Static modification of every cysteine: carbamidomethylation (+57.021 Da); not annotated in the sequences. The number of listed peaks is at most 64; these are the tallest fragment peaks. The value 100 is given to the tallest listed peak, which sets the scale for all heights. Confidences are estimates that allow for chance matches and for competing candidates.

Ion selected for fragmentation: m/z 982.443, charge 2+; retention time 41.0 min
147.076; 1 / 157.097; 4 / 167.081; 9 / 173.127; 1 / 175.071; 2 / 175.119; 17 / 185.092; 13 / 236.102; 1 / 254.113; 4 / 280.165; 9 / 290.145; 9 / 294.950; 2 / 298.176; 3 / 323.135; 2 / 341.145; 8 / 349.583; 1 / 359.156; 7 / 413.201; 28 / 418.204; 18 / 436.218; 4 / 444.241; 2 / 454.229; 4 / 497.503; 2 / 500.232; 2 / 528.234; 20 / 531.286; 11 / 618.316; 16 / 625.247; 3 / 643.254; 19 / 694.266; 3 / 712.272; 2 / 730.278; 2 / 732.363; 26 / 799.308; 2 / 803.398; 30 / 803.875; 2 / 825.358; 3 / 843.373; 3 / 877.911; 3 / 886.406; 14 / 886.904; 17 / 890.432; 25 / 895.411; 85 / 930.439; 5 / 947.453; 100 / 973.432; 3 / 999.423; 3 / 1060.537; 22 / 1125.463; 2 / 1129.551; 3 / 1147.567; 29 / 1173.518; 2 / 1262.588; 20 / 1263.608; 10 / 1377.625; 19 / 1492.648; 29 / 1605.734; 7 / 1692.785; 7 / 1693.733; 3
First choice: SSPSLDDDSLGSANSLQDR, probability 0.99
PTMs: none
Monoisotopic mass: 1962.8767 Da
Matched intensity: 87%
Bond coverage: 16 of 18
Source protein: pre-mRNA splicing regulator USH1G (USH1G, Q495M9)
Position in protein: 348-366
Peak annotations: [(947.453, "y9"), (895.411, "y17²⁺"), (803.398, "y7"), (1492.648, "y14"), (1147.567, "y11"), (413.201, "int(PSLD)"), (732.363, "y6"), (890.432, "y8"), (1060.537, "y10"), (1262.588, "y12"), (1377.625, "y13"), (643.254, "int(PSLDDD)"), (418.204, "y3"), (175.119, "y1"), (886.904, "y17-NH3²⁺"), (618.316, "y5"), (886.406, "y17-H2O²⁺"), (185.092, "int(SP)"), (531.286, "y4"), (290.145, "y2"), (280.165, "int(PSL-H2O)"), (167.081, "int(SP-H2O)"), (341.145, "b4-H2O"), (359.156, "b4"), (1605.734, "y15"), (254.113, "b3-H2O"), (454.229, "b5-H2O"), (157.097, "int(SP-CO)"), (999.423, "b10-H2O"), (1129.551, "y11-H2O"), (973.432, "prec-H2O²⁺"), (298.176, "int(PSL)"), (175.071, "b2"), (799.308, "b8-H2O"), (147.076, "a2")]

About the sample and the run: Taxon: Homo sapiens. Which fragmentation method? HCD.